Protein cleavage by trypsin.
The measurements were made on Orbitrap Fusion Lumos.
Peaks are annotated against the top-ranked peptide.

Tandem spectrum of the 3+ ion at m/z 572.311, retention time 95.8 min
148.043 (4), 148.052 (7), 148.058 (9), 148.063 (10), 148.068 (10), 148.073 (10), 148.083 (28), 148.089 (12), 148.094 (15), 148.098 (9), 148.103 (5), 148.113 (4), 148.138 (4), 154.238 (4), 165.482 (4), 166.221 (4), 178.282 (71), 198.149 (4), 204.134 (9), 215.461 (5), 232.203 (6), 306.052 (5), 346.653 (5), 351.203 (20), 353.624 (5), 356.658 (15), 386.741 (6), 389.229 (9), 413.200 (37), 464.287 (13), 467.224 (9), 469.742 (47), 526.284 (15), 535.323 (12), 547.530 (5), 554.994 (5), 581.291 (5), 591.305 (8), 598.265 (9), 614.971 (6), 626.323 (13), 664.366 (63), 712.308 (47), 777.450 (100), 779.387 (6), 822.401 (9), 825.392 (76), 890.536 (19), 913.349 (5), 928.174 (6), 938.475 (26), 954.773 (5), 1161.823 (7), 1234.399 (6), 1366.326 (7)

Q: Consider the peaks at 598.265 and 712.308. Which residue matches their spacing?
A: Peak-to-peak difference 114.043; matches asparagine (N), residue mass 114.043.

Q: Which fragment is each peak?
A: 777.450 (y7), 825.392 (b7), 664.366 (y6), 712.308 (b6), 469.742 (b8 2+), 413.200 (b7 2+), 938.475 (b8), 351.203 (y3), 890.536 (y8), 356.658 (b6 2+), 526.284 (b9 2+), 464.287 (y4), 626.323 (b11 2+), 535.323 (y5), 389.229 (y7 2+), 598.265 (b5), 204.134 (y2), 467.224 (b4)

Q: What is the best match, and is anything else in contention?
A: HELSMNLLLEALFGK [very strong]

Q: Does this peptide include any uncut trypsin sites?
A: No missed sites.

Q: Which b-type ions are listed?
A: b4, b5, b6, b7, b8, b9 and b11.

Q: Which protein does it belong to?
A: Uncharacterized zinc protease YmfH (ymfH, O31766), residues 279 to 293.